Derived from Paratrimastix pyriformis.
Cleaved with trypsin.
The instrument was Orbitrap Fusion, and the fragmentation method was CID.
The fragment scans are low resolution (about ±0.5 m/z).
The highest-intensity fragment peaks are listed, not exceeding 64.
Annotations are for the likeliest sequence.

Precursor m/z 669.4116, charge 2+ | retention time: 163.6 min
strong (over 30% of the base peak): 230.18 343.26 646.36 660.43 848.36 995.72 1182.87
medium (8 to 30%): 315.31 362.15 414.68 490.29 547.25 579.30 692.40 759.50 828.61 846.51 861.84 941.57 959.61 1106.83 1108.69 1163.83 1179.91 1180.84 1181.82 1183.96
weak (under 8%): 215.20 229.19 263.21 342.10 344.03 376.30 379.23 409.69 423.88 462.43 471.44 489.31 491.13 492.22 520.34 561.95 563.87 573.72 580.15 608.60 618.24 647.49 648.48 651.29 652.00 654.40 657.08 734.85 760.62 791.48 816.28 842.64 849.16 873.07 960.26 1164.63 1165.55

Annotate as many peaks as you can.
mz,ion
379.23,y3
492.22,y4
579.30,y5
692.40,y6
791.48,y7
848.36,y8
995.72,y9
343.26,b1
490.29,b2
547.25,b3
646.36,b4
759.50,b5
846.51,b6
959.61,b7
1163.83,b9
362.15,y3-NH3
489.31,y9-H2O(2+)
828.61,b6-H2O
941.57,b7-H2O
315.31,a1
462.43,a2
660.43,precursor-H2O(2+)
491.13,b2 isotope
580.15,y5 isotope
647.49,b4 isotope
760.62,b5 isotope
849.16,y8 isotope

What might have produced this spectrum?
[+229.1629]-LFGVLSLFGR - 99%

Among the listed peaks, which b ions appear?
b1, b2, b3, b4, b5, b6, b7 and b9.

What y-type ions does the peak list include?
y3, y4, y5, y6, y7, y8 and y9.

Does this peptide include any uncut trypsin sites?
Missed sites: 0.

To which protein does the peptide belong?
Uncharacterized protein (PAPYR_7483, A0ABQ8UD57), residues 1732 to 1741.